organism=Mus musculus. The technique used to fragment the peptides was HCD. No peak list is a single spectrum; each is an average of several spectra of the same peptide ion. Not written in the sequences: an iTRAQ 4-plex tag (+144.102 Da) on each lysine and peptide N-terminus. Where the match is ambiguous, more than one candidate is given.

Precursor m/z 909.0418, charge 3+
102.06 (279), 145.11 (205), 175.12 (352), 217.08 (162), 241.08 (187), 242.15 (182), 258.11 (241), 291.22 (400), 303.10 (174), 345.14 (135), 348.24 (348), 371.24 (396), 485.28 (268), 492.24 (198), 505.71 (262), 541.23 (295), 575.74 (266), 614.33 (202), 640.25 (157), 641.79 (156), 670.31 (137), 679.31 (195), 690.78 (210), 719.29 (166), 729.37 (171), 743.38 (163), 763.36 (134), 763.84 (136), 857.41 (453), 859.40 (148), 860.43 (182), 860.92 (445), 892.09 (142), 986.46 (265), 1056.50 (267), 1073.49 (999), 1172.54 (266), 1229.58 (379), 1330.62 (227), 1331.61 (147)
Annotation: 102.06 (E immonium) | 145.11 (intact tag) | 175.12 (y1) | 217.08 (internal SE) | 258.11 (internal EQ) | 371.24 (y3) | 485.28 (y4) | 505.71 (b7-H3PO4(2+)) | 541.23 (b8-H3PO4(2+)) | 614.33 (y5) | 743.38 (y6) | 857.41 (y7) | 986.46 (y8) | 1073.49 (y9) | 1229.58 (y11) | 1330.62 (y12) | 1331.61 (y12 M+1)
Potential peptides:
1. SREQS(+79.97)S(+79.97)EASETGVSENEENPVR	35%
2. S(+79.97)REQSS(+79.97)EASETGVSENEENPVR	30%
3. S(+79.97)REQS(+79.97)SEASETGVSENEENPVR	30%
These differ only in where the modification sits.
Protein match: Sister chromatid cohesion protein PDS5 homolog A (Pds5a, Q6A026) | Residues: 1181-1202